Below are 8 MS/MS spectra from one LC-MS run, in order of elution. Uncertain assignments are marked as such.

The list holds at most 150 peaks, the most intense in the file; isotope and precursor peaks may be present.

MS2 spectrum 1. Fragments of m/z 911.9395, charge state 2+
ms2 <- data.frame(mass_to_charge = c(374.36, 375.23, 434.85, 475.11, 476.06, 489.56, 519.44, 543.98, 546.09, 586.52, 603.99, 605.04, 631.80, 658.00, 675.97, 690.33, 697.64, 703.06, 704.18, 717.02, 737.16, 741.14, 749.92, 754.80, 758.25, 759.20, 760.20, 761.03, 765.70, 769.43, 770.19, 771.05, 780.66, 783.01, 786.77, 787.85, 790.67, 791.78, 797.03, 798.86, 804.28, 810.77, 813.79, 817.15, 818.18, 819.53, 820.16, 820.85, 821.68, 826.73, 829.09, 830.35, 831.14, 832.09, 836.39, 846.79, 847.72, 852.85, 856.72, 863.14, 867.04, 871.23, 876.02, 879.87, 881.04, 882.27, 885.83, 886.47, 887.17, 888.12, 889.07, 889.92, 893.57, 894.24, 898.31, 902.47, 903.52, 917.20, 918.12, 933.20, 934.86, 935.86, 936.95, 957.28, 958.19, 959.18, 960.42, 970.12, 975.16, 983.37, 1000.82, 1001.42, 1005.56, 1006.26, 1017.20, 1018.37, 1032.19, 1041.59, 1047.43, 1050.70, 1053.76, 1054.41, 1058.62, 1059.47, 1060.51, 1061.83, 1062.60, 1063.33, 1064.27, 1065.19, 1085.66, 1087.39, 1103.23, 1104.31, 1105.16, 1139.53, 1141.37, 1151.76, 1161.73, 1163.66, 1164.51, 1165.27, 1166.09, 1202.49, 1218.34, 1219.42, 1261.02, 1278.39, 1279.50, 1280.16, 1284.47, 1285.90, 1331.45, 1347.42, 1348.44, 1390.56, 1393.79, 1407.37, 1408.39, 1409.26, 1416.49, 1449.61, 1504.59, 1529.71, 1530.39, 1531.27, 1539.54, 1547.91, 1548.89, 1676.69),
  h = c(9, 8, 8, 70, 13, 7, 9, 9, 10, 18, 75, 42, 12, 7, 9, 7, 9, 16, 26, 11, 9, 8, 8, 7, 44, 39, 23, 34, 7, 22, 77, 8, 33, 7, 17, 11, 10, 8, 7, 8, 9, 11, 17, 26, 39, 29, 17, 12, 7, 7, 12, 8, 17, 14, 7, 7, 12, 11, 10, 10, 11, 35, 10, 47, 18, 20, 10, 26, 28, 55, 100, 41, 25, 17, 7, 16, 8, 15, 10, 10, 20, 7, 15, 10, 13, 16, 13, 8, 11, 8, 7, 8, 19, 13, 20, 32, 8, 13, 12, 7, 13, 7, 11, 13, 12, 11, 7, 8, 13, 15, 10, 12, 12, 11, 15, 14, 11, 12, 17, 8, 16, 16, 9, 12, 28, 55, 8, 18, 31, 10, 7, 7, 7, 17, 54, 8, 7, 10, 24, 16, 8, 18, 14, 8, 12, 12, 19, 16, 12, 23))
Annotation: 475.11 = y4; 476.06 = y4 M+1; 543.98 = b5; 603.99 = y5; 703.06 = y6; 770.19 = y13++; 817.15 = y7; 888.12 = y8; 917.20 = b8-H2O; 918.12 = b8-H2O M+1; 1006.26 = b9; 1017.20 = y9; 1103.23 = b10-NH3; 1104.31 = b10-NH3 M+1; 1164.51 = y10; 1219.42 = b11; 1279.50 = y11; 1331.45 = b12-NH3; 1348.44 = b12; 1408.39 = y12; 1409.26 = y12 M+1; 1449.61 = b13; 1539.54 = y13; 1676.69 = b15
ID: ALVMEN[+0.9840]M[+15.9949]EANVETVQK (possible, 55%); alternatively ALVMENM[+15.9949]EAN[+0.9840]VETVQK (unlikely, 25%); alternatively ALVMENM[+15.9949]EANVETVQK isolated at M+1 (unlikely, 10%)
Observed mass: 1821.864 Da

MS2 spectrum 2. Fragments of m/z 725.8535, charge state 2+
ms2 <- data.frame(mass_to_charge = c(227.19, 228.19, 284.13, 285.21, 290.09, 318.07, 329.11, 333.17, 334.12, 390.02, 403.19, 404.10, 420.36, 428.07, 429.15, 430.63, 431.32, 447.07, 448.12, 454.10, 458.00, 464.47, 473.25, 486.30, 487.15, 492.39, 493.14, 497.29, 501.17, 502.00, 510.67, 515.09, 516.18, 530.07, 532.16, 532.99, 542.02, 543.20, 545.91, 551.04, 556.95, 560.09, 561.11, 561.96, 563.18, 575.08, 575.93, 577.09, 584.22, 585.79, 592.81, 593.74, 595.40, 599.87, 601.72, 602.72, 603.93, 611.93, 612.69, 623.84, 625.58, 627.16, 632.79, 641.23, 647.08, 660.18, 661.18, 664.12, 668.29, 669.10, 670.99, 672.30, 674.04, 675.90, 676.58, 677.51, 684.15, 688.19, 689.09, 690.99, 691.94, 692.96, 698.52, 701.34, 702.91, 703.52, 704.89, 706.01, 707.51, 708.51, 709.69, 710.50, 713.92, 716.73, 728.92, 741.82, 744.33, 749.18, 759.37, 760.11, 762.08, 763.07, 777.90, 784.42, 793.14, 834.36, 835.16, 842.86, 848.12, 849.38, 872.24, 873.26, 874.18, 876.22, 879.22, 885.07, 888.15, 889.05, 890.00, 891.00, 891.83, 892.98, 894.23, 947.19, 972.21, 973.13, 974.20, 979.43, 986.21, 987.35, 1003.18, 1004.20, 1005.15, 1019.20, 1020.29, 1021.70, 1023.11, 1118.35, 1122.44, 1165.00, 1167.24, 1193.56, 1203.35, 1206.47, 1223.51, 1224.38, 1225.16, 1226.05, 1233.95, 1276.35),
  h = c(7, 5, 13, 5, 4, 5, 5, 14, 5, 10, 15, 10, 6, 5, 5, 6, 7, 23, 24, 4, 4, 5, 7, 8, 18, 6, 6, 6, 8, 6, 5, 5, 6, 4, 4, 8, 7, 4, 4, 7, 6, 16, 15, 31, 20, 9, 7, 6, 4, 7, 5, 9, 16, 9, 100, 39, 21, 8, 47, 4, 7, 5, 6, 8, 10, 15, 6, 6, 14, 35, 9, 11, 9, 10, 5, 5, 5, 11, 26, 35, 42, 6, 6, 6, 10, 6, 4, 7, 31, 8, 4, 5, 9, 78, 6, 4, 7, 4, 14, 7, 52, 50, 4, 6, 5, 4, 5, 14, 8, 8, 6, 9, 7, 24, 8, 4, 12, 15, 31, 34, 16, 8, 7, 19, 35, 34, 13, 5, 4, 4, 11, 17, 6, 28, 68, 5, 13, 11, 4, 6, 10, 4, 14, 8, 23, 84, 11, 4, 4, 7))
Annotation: 284.13 = b3; 333.17 = y3; 403.19 = a4; 447.07 = y4; 532.16 = a5; 542.02 = b5-H2O; 560.09 = b5; 561.96 = y5; 612.69 = y11++; 669.10 = y12++; 674.04 = y6-NH3; 688.19 = b6; 690.99 = y6; 759.37 = b7; 762.08 = y7; 872.24 = y8-H2O; 888.15 = b8; 890.00 = y8; 986.21 = b9-NH3; 1003.18 = b9; 1019.20 = y9; 1223.51 = y11
ID: ILGFEQAEDNGTR isolated at M+1 (probable, 85%); alternatively ILGFEQAEDN[+0.9840]GTR (unlikely, 10%)
PTMs: none
Intensity explained: 22%
Observed mass: 1449.692 Da (M+1 peak)

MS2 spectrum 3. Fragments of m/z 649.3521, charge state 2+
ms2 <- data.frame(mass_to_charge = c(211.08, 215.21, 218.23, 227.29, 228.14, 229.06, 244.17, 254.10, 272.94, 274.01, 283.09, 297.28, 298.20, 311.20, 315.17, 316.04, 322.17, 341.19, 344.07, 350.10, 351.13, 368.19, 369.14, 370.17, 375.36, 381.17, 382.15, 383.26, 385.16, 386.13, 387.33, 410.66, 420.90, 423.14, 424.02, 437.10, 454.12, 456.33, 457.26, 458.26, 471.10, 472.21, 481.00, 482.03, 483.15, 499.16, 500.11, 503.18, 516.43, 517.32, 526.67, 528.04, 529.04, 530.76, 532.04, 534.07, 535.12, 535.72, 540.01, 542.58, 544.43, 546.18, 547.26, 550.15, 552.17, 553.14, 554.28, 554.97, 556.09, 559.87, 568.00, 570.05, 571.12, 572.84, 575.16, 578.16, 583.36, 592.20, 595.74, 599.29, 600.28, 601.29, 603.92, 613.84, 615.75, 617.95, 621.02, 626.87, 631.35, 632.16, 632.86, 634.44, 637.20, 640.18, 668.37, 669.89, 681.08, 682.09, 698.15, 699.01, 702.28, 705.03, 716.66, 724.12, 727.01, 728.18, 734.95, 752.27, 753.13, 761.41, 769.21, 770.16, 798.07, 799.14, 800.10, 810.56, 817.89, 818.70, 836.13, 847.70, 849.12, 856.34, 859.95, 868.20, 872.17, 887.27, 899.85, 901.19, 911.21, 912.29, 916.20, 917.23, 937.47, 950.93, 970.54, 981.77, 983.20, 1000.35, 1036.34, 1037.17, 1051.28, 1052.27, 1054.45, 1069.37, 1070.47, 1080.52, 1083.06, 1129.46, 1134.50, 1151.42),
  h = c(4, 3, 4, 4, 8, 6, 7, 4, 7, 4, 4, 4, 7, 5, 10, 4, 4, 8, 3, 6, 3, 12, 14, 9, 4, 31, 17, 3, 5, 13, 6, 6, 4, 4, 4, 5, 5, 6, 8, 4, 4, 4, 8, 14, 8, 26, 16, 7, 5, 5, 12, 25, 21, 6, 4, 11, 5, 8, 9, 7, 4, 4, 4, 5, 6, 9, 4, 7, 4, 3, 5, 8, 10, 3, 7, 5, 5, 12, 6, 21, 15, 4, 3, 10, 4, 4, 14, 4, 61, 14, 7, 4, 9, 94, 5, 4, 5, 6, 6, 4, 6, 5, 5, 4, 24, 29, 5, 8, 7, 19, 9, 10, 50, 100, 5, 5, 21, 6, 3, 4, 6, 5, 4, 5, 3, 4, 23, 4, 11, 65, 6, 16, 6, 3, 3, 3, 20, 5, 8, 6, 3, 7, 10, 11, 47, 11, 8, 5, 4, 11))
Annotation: 228.14 = b2; 315.17 = b3; 369.14 = b4-NH3; 381.17 = y3; 386.13 = b4; 471.10 = a5; 481.00 = b5-H2O; 482.03 = b5-NH3; 499.16 = b5; 528.04 = y4; 552.17 = b6-H2O; 553.14 = b6-NH3; 554.28 = b6-NH3 M+1; 570.05 = b6; 592.20 = y11++; 599.29 = y5; 640.18 = prec-H2O++; 698.15 = b7; 727.01 = y6; 752.27 = b8-NH3; 769.21 = b8; 798.07 = y7; 911.21 = y8; 1069.37 = y10
ID: LNSAIAQAFYAK isolated at M+1 (probable, 90%); alternatively LNSAIAQ[+0.9840]AFYAK (unlikely, 5%)
PTMs: none
Intensity explained: 28%
Observed mass: 1296.690 Da (M+1 peak)

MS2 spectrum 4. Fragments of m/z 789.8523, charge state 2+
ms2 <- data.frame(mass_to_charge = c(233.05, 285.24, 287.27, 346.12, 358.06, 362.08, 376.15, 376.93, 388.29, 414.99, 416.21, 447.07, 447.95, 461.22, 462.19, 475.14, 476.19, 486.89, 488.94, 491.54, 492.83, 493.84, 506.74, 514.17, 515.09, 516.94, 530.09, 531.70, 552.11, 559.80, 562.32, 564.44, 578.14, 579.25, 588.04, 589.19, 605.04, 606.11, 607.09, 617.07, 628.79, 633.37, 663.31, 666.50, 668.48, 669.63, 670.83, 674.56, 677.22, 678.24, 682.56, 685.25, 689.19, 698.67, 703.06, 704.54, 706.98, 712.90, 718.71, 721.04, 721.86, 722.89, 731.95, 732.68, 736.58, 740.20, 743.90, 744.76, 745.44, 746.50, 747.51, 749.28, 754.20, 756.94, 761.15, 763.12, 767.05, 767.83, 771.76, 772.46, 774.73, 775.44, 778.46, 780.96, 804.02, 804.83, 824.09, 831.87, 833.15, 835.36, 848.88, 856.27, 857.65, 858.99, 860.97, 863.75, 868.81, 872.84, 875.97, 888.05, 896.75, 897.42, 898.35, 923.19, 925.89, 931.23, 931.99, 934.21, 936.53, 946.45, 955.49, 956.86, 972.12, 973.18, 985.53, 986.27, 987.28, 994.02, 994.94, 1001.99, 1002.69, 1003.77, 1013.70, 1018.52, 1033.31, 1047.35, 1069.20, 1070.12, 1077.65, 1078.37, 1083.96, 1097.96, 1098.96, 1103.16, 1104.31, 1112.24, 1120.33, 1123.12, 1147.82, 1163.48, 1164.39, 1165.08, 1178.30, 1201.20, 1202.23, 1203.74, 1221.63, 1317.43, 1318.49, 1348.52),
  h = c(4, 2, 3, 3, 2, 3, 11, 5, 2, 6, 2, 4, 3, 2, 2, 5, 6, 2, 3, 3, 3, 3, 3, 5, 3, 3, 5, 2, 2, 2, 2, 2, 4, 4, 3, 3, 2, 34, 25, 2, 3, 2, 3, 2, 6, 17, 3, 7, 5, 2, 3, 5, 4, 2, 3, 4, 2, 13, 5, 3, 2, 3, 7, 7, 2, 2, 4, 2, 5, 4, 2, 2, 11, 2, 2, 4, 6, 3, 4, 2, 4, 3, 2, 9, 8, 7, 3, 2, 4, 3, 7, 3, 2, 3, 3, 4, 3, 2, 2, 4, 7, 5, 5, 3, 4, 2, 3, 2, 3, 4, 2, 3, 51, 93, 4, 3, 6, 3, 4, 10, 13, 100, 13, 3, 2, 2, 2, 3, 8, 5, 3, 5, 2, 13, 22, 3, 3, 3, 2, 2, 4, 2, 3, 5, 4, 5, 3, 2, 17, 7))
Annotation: 233.05 = a2; 376.15 = b3; 447.07 = a4; 475.14 = b4; 578.14 = a5; 588.04 = b5-H2O; 606.11 = b5; 689.19 = y5; 972.12 = y8; 1103.16 = y9; 1317.43 = y11
ID: FLDVMPEGEGQC[+125.0477]K isolated at M+1 (likely, 65%); alternatively something else (unlikely, 35%)
Observed mass: 1577.690 Da (M+1 peak)

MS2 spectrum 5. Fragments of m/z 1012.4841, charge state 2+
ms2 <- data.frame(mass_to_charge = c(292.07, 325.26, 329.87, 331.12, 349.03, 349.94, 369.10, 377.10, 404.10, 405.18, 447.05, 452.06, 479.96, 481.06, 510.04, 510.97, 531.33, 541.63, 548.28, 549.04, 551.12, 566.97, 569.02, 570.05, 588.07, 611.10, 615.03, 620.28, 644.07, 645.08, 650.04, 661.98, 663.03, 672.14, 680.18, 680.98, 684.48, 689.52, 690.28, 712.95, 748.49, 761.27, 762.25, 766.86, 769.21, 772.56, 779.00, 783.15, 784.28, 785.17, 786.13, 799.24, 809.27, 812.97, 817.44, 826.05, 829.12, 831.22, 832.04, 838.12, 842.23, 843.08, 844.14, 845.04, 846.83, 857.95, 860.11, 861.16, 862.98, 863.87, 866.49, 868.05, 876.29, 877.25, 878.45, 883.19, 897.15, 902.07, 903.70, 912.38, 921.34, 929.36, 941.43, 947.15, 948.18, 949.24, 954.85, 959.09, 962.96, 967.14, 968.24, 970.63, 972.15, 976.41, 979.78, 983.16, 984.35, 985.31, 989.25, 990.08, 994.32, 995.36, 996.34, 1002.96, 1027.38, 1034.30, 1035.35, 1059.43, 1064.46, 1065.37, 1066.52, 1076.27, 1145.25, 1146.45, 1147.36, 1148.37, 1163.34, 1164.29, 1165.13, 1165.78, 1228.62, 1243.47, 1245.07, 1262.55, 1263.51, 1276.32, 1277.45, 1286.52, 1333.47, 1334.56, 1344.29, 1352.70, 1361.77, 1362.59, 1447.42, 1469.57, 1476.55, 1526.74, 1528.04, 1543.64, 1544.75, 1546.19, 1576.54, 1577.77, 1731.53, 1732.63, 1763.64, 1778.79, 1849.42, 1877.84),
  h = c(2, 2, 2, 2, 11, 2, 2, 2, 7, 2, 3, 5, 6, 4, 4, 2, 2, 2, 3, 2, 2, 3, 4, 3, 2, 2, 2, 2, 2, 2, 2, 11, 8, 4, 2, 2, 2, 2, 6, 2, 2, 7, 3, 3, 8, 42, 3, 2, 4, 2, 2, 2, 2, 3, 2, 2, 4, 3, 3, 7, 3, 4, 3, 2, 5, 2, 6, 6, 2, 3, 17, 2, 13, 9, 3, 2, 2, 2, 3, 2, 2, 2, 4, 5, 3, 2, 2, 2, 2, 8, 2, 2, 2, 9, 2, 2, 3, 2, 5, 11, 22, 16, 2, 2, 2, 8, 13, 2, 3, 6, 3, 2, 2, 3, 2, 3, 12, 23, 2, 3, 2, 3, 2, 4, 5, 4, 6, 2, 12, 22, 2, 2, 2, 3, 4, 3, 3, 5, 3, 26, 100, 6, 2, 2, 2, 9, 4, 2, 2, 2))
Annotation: 292.07 = b2; 349.03 = b3; 447.05 = y3; 452.06 = a4; 479.96 = b4; 548.28 = y4; 672.14 = b6-H2O; 690.28 = b6; 761.27 = y6; 762.25 = y6 M+1; 772.56 = y14++; 842.23 = b8-H2O; 866.49 = y16++; 876.29 = y7; 877.25 = y7 M+1; 989.25 = b9; 1034.30 = y9; 1146.45 = y10-NH3; 1147.36 = b11; 1163.34 = y10; 1262.55 = b12; 1333.47 = y12; 1543.64 = y14
ID: YQGMPLGIESADVNTWNK isolated at M+1 (possible, 60%); alternatively YQGMPLGIESADVN[+0.9840]TWNK (unlikely, 35%)
Observed mass: 2022.954 Da (M+1 peak)

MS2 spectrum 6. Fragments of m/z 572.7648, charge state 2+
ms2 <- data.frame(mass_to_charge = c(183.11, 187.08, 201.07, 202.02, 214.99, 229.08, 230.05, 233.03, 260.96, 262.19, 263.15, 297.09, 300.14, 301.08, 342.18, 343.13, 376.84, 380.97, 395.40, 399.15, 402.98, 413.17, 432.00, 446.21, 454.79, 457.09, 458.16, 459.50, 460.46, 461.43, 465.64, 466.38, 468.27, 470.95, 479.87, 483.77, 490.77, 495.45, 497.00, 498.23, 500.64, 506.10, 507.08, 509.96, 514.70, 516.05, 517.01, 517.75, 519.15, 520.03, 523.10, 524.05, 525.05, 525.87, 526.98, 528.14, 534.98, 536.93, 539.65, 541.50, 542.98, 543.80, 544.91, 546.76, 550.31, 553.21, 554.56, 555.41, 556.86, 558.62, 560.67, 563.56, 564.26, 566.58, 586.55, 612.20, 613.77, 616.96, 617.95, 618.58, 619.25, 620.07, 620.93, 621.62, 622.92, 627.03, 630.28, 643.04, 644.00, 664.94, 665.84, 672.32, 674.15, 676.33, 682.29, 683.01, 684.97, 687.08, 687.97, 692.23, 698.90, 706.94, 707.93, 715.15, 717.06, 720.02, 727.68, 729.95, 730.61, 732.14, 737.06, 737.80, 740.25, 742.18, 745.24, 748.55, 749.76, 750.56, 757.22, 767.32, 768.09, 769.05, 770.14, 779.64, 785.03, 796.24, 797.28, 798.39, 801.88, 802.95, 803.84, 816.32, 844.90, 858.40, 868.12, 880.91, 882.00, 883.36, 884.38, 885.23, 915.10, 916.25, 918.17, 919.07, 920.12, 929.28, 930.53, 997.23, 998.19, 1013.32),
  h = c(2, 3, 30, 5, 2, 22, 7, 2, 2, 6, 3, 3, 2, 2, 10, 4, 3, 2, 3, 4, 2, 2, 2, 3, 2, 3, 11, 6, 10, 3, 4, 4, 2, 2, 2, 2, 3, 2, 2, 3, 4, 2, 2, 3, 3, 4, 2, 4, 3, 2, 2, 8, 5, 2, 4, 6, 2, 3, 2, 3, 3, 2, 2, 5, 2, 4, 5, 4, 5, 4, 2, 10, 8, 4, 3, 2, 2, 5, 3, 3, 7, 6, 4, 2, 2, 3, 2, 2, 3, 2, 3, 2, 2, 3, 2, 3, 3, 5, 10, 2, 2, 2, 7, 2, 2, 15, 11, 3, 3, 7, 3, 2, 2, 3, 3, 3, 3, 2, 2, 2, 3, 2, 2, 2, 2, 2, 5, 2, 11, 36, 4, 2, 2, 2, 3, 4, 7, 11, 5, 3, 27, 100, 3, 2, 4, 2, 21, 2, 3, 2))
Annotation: 201.07 = a2; 229.08 = b2; 342.18 = b3; 457.09 = b4; 458.16 = y7++; 524.05 = y4; 767.32 = b6; 801.88 = y6; 915.10 = y7
ID: DILDYFDDK isolated at M+1 (confident, 99%)
PTMs: none
Intensity explained: 16%
Observed mass: 1143.515 Da (M+1 peak)

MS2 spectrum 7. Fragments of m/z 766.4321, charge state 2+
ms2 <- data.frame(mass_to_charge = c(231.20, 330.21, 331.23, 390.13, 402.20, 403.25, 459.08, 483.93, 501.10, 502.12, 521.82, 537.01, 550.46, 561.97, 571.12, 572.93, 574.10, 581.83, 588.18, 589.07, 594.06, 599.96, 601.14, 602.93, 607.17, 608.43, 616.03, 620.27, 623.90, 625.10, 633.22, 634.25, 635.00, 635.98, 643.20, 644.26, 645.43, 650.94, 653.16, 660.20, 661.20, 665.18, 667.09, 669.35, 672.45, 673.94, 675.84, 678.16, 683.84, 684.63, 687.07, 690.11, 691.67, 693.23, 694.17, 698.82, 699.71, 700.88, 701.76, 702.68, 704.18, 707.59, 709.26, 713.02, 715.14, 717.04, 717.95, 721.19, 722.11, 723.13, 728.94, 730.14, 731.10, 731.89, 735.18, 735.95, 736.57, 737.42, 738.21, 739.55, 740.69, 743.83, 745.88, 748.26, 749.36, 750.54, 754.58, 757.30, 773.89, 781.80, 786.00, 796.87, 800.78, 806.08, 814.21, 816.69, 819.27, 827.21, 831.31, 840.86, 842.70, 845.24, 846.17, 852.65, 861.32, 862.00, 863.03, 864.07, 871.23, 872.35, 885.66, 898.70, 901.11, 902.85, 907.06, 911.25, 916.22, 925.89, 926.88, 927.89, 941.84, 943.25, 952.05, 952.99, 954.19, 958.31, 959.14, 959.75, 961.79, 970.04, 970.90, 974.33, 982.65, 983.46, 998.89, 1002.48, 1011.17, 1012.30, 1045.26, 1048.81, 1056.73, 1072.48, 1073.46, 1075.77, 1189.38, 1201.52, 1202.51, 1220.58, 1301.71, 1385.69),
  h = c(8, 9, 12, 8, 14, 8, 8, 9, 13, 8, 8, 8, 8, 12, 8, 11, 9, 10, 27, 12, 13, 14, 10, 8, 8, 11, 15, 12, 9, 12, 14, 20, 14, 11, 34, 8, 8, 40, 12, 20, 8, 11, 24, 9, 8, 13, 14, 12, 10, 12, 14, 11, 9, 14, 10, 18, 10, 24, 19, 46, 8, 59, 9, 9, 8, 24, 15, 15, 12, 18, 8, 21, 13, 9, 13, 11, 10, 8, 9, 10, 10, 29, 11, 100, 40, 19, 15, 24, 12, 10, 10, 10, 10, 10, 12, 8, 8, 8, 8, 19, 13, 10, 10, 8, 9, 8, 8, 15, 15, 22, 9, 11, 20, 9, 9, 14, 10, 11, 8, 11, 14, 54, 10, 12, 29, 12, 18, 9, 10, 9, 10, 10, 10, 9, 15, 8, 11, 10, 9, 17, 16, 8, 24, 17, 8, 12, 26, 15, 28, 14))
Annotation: 330.21 = b3; 331.23 = y3; 402.20 = y4; 459.08 = b4; 501.10 = y5; 571.12 = y6-NH3; 572.93 = b5; 588.18 = y6; 589.07 = y6 M+1; 643.20 = b6-NH3; 644.26 = b6-NH3 M+1; 650.94 = y13++; 660.20 = b6; 661.20 = b6 M+1; 717.04 = b7; 943.25 = b9; 958.31 = y10; 1072.48 = y11; 1201.52 = y12
ID: MVVENSGLLSVAALK isolated at M+1 (confident, 99%)
PTMs: none
Intensity explained: 16%
Observed mass: 1530.850 Da (M+1 peak)

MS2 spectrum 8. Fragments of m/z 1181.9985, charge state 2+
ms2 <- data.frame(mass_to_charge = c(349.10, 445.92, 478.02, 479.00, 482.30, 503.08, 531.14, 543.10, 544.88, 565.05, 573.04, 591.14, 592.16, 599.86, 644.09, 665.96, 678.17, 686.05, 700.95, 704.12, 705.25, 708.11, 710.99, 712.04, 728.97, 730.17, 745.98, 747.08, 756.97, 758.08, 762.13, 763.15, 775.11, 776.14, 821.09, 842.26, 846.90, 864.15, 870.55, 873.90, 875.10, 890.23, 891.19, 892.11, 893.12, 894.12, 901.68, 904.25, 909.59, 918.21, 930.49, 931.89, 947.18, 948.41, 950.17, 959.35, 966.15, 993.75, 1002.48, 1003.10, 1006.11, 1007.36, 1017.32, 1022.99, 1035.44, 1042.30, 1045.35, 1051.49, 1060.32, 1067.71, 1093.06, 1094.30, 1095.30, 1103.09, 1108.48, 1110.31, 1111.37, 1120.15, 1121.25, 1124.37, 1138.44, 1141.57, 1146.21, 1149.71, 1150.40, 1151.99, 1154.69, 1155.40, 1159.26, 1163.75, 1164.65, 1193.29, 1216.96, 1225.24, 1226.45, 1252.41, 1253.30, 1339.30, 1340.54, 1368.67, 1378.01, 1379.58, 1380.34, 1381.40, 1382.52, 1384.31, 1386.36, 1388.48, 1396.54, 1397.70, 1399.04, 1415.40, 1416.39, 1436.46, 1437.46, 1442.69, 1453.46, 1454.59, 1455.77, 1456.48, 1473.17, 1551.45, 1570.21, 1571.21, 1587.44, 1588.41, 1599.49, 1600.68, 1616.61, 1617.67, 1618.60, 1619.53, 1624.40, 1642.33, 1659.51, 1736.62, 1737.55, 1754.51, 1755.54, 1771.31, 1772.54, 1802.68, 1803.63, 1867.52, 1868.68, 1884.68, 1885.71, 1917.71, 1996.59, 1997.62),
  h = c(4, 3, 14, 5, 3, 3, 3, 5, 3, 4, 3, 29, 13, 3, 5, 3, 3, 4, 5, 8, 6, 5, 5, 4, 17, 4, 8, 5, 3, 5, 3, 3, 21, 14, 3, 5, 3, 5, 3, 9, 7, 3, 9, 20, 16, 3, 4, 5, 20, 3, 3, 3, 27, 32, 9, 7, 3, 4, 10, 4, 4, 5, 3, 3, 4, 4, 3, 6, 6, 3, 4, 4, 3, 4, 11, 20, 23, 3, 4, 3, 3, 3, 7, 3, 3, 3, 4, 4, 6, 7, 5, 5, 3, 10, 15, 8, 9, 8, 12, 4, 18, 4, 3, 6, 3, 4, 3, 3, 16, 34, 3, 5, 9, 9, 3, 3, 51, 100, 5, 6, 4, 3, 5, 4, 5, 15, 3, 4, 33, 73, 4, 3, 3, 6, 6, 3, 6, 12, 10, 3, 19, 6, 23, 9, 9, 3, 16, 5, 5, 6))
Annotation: 349.10 = y3; 445.92 = b4; 478.02 = y4; 479.00 = y4 M+1; 543.10 = b5-NH3; 591.14 = y5; 592.16 = y5 M+1; 704.12 = y6; 728.97 = b6-NH3; 730.17 = b6-NH3 M+1; 745.98 = b6; 747.08 = b6 M+1; 775.11 = y7; 890.23 = y8; 891.19 = b7-H2O; 892.11 = b7-NH3; 947.18 = y9; 948.41 = b8-H2O; 966.15 = b8; 1006.11 = b9-NH3; 1110.31 = y10; 1121.25 = b10-NH3; 1138.44 = b10; 1225.24 = y11 or a11; 1253.30 = b11; 1340.54 = y12; 1397.70 = y13; 1416.39 = b12; 1436.46 = y14-H2O; 1454.59 = y14; 1455.77 = y14 M+1; 1588.41 = b14; 1599.49 = y15-H2O; 1617.67 = y15; 1618.60 = y15 M+1; 1659.51 = b15; 1754.51 = b16-H2O; 1772.54 = b16; 1803.63 = y16; 1867.52 = b17-H2O; 1885.71 = b17; 1917.71 = y17; 1996.59 = b18-H2O
ID: GWDSNWYGGN[+0.9840]DYGDALLEDSK (probable, 85%); alternatively something else (unlikely, 15%)
PTMs: deamidation on N10
Intensity explained: 50%
Observed mass: 2361.982 Da

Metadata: The proteins had been digested by trypsin. The spectra come from Orbitrap Fusion Lumos, and fragmentation was by CID. Fragments were measured at unit resolution, so match them within 0.5 m/z.